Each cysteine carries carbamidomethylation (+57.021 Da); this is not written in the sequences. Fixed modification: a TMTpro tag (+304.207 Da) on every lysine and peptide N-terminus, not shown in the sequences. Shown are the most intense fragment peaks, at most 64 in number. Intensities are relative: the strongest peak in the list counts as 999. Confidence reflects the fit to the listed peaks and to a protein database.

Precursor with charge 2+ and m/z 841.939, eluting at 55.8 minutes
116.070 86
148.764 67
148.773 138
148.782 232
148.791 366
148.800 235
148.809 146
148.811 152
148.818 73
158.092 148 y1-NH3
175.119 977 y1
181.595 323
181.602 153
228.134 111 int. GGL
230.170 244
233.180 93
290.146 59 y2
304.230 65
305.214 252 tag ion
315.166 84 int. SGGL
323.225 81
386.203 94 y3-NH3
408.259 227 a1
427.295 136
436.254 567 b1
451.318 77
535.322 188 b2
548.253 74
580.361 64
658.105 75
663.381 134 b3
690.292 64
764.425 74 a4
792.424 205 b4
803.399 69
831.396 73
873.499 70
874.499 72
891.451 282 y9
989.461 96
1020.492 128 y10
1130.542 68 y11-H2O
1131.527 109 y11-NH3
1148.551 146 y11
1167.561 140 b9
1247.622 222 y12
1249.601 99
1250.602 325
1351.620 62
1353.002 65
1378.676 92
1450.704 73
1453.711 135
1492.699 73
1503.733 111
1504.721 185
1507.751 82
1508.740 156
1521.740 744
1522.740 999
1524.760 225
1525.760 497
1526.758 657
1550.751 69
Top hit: MVQESSSGGLLDR
How sure: 99%
Next best: -
Mods: only the fixed ones
Formula: C63[13C]7H120N18[15N]2O25S
Matched intensity: 35%
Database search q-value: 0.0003
Protein's organism: Mus musculus
Precursor neutral mass: 1681.863 Da

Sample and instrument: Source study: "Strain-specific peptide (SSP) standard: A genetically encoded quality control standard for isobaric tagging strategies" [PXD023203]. Sample origin: Mus musculus. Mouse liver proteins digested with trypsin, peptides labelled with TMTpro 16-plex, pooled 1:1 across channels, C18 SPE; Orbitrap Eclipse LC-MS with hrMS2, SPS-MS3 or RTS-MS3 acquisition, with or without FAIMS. Recorded for this sample: material: liver; mixed channels: liver from 8 mouse strains (129S1/SvImJ, A/J, C57BL/6J, CAST/EiJ, NOD/ShiLtJ, NZO/HlLtJ, PWK/PhJ, WSB/EiJ). Enzyme: trypsin. Mass spectrometer Orbitrap Eclipse, fragmentation HCD.